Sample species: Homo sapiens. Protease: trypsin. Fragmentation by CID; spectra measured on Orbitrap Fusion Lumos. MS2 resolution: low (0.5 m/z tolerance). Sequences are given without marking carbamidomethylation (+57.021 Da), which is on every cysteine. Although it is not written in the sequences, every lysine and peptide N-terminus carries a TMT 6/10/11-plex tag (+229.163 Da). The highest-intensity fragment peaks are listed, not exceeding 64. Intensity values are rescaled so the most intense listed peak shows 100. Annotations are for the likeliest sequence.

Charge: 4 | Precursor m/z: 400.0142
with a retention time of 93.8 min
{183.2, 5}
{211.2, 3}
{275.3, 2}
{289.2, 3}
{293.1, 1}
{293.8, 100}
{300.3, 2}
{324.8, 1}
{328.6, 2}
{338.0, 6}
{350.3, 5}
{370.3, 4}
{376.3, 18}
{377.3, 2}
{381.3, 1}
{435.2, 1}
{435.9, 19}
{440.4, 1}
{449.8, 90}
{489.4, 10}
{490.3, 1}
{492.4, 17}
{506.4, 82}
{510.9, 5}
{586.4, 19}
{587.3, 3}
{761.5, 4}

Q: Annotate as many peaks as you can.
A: 293.8 = y3(2+); 449.8 = b6(2+); 506.4 = b7(2+); 586.4 = y3; 376.3 = y1; 489.4 = y2; 338.0 = b7(3+); 350.3 = y4(2+); 510.9 = y7(2+); 370.3 = b8(3+); 761.5 = b5; 587.3 = y3 M+1; 289.2 = b3(2+); 300.3 = b6(3+); 377.3 = y1 M+1; 490.3 = y2 M+1

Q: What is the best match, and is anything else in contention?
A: LPHALHIPLK (prob. 99%)

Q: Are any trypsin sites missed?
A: The peptide contains none.

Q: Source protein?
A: Adenylyltransferase and sulfurtransferase MOCS3 (MOCS3, O95396), residues 367 to 376.

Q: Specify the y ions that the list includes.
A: y1, y2, y3, y4 and y7.